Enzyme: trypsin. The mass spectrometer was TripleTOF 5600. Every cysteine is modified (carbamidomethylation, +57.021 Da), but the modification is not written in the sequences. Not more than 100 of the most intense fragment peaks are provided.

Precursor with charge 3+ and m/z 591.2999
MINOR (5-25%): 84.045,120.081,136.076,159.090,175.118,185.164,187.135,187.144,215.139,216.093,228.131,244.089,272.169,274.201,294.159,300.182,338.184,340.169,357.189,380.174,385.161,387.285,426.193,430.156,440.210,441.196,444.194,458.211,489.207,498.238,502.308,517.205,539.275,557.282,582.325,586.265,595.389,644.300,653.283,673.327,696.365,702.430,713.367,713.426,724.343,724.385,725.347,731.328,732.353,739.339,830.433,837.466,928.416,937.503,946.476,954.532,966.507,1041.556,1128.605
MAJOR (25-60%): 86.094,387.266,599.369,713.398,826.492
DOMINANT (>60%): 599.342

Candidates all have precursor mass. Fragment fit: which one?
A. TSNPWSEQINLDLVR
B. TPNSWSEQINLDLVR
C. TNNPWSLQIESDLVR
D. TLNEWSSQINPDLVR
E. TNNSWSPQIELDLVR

Answer: D (TLNEWSSQINPDLVR). Matched b and y ion counts: 4 for A, 4 for B, 3 for C, 13 for D and 3 for E.

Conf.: firm
Matched peaks: y1 +R 175.12 | y3 +LV 387.27 | y4 +D 502.31 | y5 +P 599.34 | y5^2+ 300.18 | y6 +N 713.40 | y7 +I 826.49 | y8 +Q 954.53 | y9 +S 1041.56 | y10 +S 1128.61 | b2 +TL 215.14 | b5 +NEW 644.30 | b6 +S 731.33 | y5-NH3 582.33 | y6-NH3 696.37 | y8-NH3 937.50 | y12-H2O^2+ 713.37 | b4-H2O 440.21 | b4-NH3 441.20 | b8-H2O 928.42 | a2 187.14 | internal-WSSQ 489.21 | internal-NEWS 517.21 | immonium E-H2O 84.05 | immonium L/I 86.09 | immonium W 159.09